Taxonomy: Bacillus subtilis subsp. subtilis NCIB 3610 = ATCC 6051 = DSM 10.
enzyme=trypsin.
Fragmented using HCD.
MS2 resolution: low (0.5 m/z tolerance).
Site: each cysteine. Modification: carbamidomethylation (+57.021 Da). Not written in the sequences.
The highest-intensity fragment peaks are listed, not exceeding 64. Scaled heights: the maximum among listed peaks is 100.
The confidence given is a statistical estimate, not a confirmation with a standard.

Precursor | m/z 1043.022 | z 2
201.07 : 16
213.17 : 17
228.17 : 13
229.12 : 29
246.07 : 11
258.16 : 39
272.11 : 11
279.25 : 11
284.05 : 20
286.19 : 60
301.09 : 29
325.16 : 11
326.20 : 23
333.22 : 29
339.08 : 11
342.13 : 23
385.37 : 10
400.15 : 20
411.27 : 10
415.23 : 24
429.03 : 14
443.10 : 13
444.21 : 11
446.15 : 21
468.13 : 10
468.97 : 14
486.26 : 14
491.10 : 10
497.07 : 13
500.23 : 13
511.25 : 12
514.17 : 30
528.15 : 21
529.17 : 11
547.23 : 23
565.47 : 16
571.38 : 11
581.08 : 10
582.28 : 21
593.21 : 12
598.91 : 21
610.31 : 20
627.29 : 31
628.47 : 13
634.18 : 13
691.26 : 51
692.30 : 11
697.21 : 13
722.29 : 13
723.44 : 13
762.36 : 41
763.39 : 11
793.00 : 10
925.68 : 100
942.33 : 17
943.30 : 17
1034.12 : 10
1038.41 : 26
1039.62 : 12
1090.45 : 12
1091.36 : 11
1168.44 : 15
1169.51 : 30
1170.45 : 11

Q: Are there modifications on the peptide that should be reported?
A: No.

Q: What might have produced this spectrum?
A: VWNNLSSDMIYAGSTLSVK (99%)

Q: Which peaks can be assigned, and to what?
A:
| m/z | ion |
|---|---|
| 246.07 | y2 |
| 333.22 | y3 |
| 446.15 | y4 |
| 547.23 | y5 |
| 634.18 | y6 |
| 691.26 | y7 |
| 762.36 | y8 |
| 925.68 | y9 |
| 1038.41 | y10 |
| 1169.51 | y11 |
| 286.19 | b2 |
| 400.15 | b3 |
| 514.17 | b4 |
| 627.29 | b5 |
| 228.17 | y2-H2O |
| 229.12 | y2-NH3 |
| 497.07 | b4-NH3 |
| 610.31 | b5-NH3 |
| 697.21 | b6-NH3 |
| 258.16 | a2 |
| 486.26 | a4 |
| 1034.12 | parent-H2O++ |
| 628.47 | b5 iso1 |
| 692.30 | y7 iso1 |
| 763.39 | y8 iso1 |
| 1170.45 | y11 iso1 |